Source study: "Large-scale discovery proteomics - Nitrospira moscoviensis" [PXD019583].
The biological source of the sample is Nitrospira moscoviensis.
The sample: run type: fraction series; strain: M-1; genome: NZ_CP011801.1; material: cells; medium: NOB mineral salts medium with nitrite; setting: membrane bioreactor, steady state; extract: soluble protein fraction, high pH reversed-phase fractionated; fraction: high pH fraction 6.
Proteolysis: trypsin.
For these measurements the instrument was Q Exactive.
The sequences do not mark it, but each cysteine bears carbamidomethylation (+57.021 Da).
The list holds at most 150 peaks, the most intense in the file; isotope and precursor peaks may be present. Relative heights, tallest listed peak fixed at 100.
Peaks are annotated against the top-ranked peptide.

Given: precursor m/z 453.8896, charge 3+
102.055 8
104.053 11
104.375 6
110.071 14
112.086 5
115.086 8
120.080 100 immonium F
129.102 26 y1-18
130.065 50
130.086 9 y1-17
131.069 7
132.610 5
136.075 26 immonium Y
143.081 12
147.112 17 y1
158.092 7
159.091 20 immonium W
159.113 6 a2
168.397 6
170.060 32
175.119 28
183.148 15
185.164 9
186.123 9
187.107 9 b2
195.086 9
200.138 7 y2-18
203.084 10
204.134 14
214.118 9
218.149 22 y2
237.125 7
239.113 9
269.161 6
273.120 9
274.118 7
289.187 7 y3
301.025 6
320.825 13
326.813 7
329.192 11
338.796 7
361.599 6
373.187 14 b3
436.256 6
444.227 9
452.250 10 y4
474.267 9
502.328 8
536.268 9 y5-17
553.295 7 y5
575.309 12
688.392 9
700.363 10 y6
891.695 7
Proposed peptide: VSWDTAFTYAAK
Certainty: near certain
Mods: none
Formula: C64H90N14O19
Mass error: -2.7 ppm
Bonds covered: 8 of 11
Observed mass: 1358.647 Da
Order not shown by the fragments: V1-S2, D4-A6
Probable co-eluting peptide: AAAMVLIITGNVGK (3+), giving b2 143.081, y2 204.134, b3 214.118, b5 444.227, y5 474.267, y6 575.309, y7 688.392